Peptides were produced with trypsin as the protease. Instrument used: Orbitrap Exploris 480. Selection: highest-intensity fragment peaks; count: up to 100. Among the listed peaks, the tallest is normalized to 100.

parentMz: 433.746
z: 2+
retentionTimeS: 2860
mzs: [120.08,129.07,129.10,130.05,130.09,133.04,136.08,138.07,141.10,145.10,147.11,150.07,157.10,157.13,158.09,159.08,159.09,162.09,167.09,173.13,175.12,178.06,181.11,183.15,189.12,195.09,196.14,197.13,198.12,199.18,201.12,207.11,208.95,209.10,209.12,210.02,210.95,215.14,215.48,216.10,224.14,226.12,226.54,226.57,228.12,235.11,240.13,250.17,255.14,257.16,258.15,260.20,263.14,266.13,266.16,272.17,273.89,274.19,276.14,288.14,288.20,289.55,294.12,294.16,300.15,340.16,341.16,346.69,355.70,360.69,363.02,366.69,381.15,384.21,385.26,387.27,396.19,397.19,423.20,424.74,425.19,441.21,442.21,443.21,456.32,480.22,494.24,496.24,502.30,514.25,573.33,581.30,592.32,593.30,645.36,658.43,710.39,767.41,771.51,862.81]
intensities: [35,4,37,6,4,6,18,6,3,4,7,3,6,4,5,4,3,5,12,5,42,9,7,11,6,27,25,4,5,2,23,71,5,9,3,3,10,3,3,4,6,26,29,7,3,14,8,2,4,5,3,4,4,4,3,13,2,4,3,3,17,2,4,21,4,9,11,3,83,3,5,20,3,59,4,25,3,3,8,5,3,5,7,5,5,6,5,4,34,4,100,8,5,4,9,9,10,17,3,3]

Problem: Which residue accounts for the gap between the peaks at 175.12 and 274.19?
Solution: The residue mass of valine (V) is 99.07, which matches the gap of 99.07.

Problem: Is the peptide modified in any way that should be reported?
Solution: The answer is no.

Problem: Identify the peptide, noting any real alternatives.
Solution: VGHADIVR
Match confidence: very strong, 99%
Other candidates: nothing close

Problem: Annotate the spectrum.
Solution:
a2 129.10
b2 157.10
y1-NH3 158.09
int. GH-CO 167.09
y1 175.12
int. HA-CO 181.11
int. GH 195.09
int. HA 209.10
y2-NH3 257.16
int. GHA 266.13
a3 266.16
y2 274.19
b3-H2O 276.14
b3 294.16
int. ADI 300.15
y6++ 355.70
int. GHAD 381.15
y7++ 384.21
y3 387.27
p-H2O++ 424.74
b5 480.22
y4 502.30
y5 573.33
b6 593.30
y6 710.39
y7 767.41

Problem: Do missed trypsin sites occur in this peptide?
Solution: Missed sites: 0.